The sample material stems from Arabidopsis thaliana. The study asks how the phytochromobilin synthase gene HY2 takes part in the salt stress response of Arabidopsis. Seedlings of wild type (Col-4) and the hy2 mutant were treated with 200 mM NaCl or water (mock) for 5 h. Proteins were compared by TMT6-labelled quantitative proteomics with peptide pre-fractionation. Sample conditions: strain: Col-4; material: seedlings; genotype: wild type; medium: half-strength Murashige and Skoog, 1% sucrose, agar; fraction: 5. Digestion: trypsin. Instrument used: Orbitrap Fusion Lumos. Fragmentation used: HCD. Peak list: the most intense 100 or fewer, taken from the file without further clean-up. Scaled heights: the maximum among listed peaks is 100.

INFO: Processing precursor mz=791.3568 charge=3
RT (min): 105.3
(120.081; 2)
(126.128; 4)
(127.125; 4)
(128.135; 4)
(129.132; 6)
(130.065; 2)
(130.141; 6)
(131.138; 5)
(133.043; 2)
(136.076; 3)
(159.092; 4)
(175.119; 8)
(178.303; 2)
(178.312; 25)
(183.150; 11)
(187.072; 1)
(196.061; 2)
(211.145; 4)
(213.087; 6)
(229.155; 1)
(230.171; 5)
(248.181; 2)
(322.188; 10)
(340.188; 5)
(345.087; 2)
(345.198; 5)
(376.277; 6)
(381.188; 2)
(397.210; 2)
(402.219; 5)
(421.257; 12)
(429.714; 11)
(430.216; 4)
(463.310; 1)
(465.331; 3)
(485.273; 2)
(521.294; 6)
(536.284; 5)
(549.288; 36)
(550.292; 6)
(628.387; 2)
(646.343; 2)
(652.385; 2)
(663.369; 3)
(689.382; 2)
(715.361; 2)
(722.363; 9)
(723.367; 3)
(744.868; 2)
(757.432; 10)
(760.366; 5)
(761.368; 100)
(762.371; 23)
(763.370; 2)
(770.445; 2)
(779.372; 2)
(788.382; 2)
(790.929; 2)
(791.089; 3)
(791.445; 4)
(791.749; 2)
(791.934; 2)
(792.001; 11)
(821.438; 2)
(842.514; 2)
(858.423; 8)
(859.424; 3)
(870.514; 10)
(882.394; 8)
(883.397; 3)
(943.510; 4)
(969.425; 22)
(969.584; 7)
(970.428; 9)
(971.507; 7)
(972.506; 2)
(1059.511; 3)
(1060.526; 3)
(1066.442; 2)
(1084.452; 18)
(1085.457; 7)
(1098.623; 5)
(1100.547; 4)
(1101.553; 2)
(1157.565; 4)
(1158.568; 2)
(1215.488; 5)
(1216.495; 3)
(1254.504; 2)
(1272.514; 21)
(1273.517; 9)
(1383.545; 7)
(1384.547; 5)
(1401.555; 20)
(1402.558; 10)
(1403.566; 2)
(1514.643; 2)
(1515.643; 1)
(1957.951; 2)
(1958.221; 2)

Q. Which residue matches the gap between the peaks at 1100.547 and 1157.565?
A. The residue matching the gap of 57.018 is glycine (G), residue mass 57.021.

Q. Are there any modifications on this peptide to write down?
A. The answer is yes: a TMT 6/10/11-plex tag on the N-terminus and carbamidomethylation on C13.

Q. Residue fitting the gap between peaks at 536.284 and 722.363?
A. Gap 186.079: tryptophan (W), residue mass 186.079.

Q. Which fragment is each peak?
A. y1 +R at 175.119, y2 +F at 322.188, y3 +V at 421.257, y4 +D at 536.284, y5 +W at 722.363, y6 +C[+57.0215] at 882.394, y7 +S at 969.425, y8 +D at 1084.452, y9 +M at 1215.488, y10 +G at 1272.514, y11 +E at 1401.555, y12 +I at 1514.643, b1 +[+229.1629]-D at 345.198, b2 +G at 402.219, b3 +F at 549.288, b4 +P at 646.343, b5 +D at 761.368, b6 +P at 858.423, b7 +I at 971.507, b8 +E at 1100.547, b9 +G at 1157.565, y8-H2O at 1066.442, y10-H2O at 1254.504, y11-H2O at 1383.545, a3 at 521.294, a7 at 943.510, int(PI-CO) at 183.150, int(EG) at 187.072, int(PI) at 211.145, int(PD) at 213.087, int(PIE) at 340.188, int(PIEG) at 397.210, F immonium at 120.081, C(cam) immonium at 133.043, W immonium at 159.092, whole tag at 230.171, reporter at 126.128, reporter at 127.125, reporter at 128.135, reporter at 129.132, reporter at 130.141, reporter at 131.138, b3 iso1 at 550.292, y5 iso1 at 723.367, b5 iso1 at 762.371, b5 iso2 at 763.370, b6 iso1 at 859.424, y6 iso1 at 883.397, y7 iso1 at 970.428, b7 iso1 at 972.506, y8 iso1 at 1085.457, b8 iso1 at 1101.553, b9 iso1 at 1158.568, y9 iso1 at 1216.495, y10 iso1 at 1273.517, y11-H2O iso1 at 1384.547, y11 iso1 at 1402.558, y11 iso2 at 1403.566, y12 iso1 at 1515.643

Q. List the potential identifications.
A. [+229.1629]-DGFPDPIEGMDSC[+57.0215]WDVFR - 99%

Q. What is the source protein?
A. Long chain acyl-CoA synthetase 4 (LACS4, Q9T0A0), residues 35 to 52; number of other genes with the same peptide: 3.